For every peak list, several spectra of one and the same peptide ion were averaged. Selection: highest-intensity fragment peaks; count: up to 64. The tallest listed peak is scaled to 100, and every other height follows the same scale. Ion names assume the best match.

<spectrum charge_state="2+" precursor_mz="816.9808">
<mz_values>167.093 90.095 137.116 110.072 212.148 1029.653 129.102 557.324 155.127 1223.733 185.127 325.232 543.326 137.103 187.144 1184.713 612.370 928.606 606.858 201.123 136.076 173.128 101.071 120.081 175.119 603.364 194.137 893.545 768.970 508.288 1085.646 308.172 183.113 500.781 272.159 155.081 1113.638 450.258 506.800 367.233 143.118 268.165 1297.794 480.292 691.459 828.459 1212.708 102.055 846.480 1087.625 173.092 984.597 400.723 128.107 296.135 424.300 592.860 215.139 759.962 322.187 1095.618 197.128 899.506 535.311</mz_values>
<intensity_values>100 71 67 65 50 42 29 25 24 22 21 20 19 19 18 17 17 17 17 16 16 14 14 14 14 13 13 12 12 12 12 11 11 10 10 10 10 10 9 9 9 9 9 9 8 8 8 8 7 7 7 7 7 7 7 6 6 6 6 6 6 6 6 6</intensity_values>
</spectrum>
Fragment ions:
110.07: H immonium
173.13: a2
183.11: b2-H2O
201.12: b2
480.29: a4
508.29: b4
Best candidate: VTIH[Carbamidomethyl]TAR[Carbamidomethyl]PGIVIGK[Carbamidomethyl] 60% or other 40%

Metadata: The sample comes from Escherichia coli. The data were collected using HCD fragmentation.